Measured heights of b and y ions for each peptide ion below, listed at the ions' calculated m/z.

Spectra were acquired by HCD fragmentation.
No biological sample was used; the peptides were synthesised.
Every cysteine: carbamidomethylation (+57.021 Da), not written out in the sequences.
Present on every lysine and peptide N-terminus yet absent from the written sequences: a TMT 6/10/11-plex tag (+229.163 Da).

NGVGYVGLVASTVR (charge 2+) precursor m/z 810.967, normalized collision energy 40
175.119 999 y1
274.187 140 y2
344.213 609 b1
375.235 90 y3
401.235 879 b2
462.267 200 y4
500.303 410 b3
533.304 170 y5
557.324 519 b4
561.319 30 y11++
632.373 130 y6
720.388 699 b5
745.457 80 y7
802.478 400 y8
819.456 270 b6
876.478 919 b7
901.547 180 y9
989.562 390 b8
1064.610 90 y10
1088.630 90 b9
1121.631 310 y11
1159.667 40 b10
1220.700 40 y12
1277.721 130 y13

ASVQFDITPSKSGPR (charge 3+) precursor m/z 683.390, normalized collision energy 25
175.119 30 y1
272.172 10 y2
301.207 50 b1
329.193 20 y3
388.239 20 b2
416.225 10 y4
479.288 120 y7++
487.308 60 b3
529.811 70 y8++
586.353 999 y9++
615.366 80 b4
643.867 20 y10++
717.401 40 y11++
762.435 20 b5
781.430 50 y12++
816.972 30 b11++
830.965 20 y13++
860.488 30 b12++
874.481 90 y14++
877.462 539 b6
937.525 40 b14++
957.568 150 y7
990.546 50 b7
1058.616 50 y8
1091.593 40 b8

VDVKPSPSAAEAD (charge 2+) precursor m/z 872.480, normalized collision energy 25
329.239 110 b1
444.266 250 b2
542.842 60 b6++
543.334 70 b3
634.884 90 b8++
660.284 90 y7
670.403 250 b9++
705.922 380 b10++
770.443 999 b11++
805.961 909 b12++
844.368 270 y9
900.592 260 b4
1084.677 50 b6
1201.626 40 y10
1300.695 100 y11
1415.722 50 y12

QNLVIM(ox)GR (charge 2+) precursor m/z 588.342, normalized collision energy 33
175.119 330 y1
232.140 200 y2
358.229 589 b1
379.176 60 y3
472.272 330 b2
492.260 100 y4
585.356 599 b3
591.328 100 y5
684.424 999 b4
704.412 70 y6
797.508 679 b5
818.455 200 y7
944.544 110 b6
1001.565 80 b7

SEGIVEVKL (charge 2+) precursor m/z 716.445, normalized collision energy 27
317.202 170 b1
446.245 390 b2
489.360 210 y2
503.266 140 b3
588.428 330 y3
616.350 300 b4
650.897 999 b8++
816.539 300 y5
844.461 320 b6
929.623 90 y6
943.530 230 b7
986.645 240 y7
1115.687 110 y8

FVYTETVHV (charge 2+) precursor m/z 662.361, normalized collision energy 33
255.145 999 y2
354.214 60 y3
377.239 70 b1
455.261 40 y4
476.307 120 b2
603.821 260 b8++
639.370 140 b3
685.352 10 y6
740.418 90 b4
848.415 10 y7
869.461 220 b5
970.508 460 b6
1069.577 350 b7

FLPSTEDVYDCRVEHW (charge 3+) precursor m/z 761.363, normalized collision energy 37
205.097 80 y1
342.156 230 y2
377.239 569 b1
443.703 90 y6++
471.199 30 y3
490.323 999 b2
570.267 20 y4
582.748 40 y8++
587.375 30 b3
632.282 40 y9++
674.407 200 b4
726.368 20 y5
775.455 110 b5
856.911 70 b12++
886.399 190 y6
896.883 10 y14++
904.498 50 b6
906.445 30 b13++
970.967 150 b14++
1001.426 100 y7
1019.525 290 b7
1039.496 30 b15++
1118.593 30 b8
1164.489 110 y8
1263.557 30 y9
1378.584 20 y10
1396.683 30 b10

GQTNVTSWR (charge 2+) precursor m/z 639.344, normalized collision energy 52
175.119 999 y1
287.192 450 b1
361.198 150 y2
415.250 490 b2
448.230 80 y3
516.298 250 b3
549.278 50 y4
648.346 30 y5
729.409 70 b5
762.389 10 y6
830.457 20 b6
863.437 10 y7

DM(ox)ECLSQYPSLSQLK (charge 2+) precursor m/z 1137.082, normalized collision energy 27
345.197 340 b1
376.276 659 y1
489.360 280 y2
492.233 70 b2
617.418 150 y3
621.275 150 b3
704.450 330 y4
781.306 90 b4
817.534 60 y5
894.390 180 b5
904.567 50 y6
981.422 110 b6
1001.619 999 y7
1109.480 230 b7
1164.683 270 y8
1272.544 280 b8
1292.741 60 y9
1379.773 100 y10
1456.629 20 b10
1492.857 20 y11
1569.713 20 b11

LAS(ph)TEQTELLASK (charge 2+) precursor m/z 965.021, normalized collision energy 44
343.254 999 b1
376.276 470 y1
414.291 460 b2
463.308 509 y2
534.345 430 y3
647.429 200 y4
760.513 120 y5
889.556 40 y6
990.603 30 y7
1118.662 20 y8

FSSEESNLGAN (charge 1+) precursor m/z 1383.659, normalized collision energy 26
377.239 90 b1
464.271 70 b2
551.303 50 b3
680.345 180 b4
809.388 380 b5
896.420 250 b6
1007.428 50 y10
1010.463 579 b7
1123.547 999 b8
1180.568 470 b9
1251.605 959 b10

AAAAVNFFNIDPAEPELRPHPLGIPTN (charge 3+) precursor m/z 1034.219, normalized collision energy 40
133.061 40 y1
234.108 110 y2
301.207 140 b1
331.161 250 y3
372.244 190 b2
443.282 390 b3
514.319 889 b4
613.387 559 b5
711.404 20 y7
727.430 999 b6
874.498 380 b7
945.515 20 y9
1021.567 110 b8
1101.616 20 y10
1135.610 140 b9
1195.626 10 b20++
1214.700 50 y11
1248.694 40 b10
1363.721 50 b11
1440.796 120 y13
1569.838 10 y14
1640.875 10 y15
1737.928 60 y16
1852.955 10 y17

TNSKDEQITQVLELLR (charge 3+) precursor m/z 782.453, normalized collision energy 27
175.119 220 y1
288.203 20 y2
331.218 40 b1
401.287 170 y3
445.279 60 b4++
502.792 999 b5++
530.330 30 y4
567.314 280 b6++
631.343 220 b7++
643.414 60 y5
687.885 350 b8++
738.409 130 b9++
742.482 50 y6
802.438 120 b10++
851.972 160 b11++
870.541 40 y7
907.533 20 y13++
908.514 70 b12++
971.588 110 y8
973.036 230 b13++
1008.070 50 y15++
1029.578 100 b14++
1084.672 30 y9
1086.120 110 b15++
1212.731 50 y10
1341.774 150 y11
1456.801 10 y12